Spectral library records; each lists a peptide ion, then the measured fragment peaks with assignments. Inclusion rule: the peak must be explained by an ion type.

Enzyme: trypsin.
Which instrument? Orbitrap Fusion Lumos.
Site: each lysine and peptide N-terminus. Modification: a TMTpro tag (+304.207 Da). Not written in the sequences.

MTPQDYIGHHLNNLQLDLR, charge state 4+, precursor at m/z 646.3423
1. picco 110.071 int. 14 H immonium
2. picco 136.075 int. 15 Y immonium
3. picco 175.119 int. 10 y(1)
4. picco 226.118 int. 11 internal PQ
5. picco 288.202 int. 76 y(2)
6. picco 305.214 int. 6 whole tag
7. picco 341.145 int. 22 internal PQD
8. picco 403.229 int. 9 y(3)
9. picco 408.259 int. 7 a(1)
10. picco 436.254 int. 54 b(1)
11. picco 445.230 int. 5 internal IGHH
12. picco 493.275 int. 15 y(8) 2+
13. picco 509.307 int. 9 a(2)
14. picco 516.313 int. 14 y(4)
15. picco 519.291 int. 17 b(2)-H2O
16. picco 537.301 int. 100 b(2)
17. picco 618.346 int. 11 y(10) 2+
18. picco 627.344 int. 6 y(5)-NH3
19. picco 644.371 int. 24 y(5)
20. picco 715.384 int. 6 y(12) 2+
21. picco 757.455 int. 7 y(6)
22. picco 771.924 int. 7 y(13) 2+
23. picco 853.459 int. 6 y(14) 2+
24. picco 853.963 int. 8 y(14) 2+ iso1
25. picco 871.498 int. 8 y(7)
26. picco 877.439 int. 23 b(5)
27. picco 910.972 int. 8 y(15) 2+
28. picco 911.471 int. 11 y(15) 2+ iso1
29. picco 985.541 int. 18 y(8)
30. picco 1098.624 int. 20 y(9)
31. picco 1235.684 int. 17 y(10)
32. picco 1429.758 int. 5 y(12)
Est. probability: 99%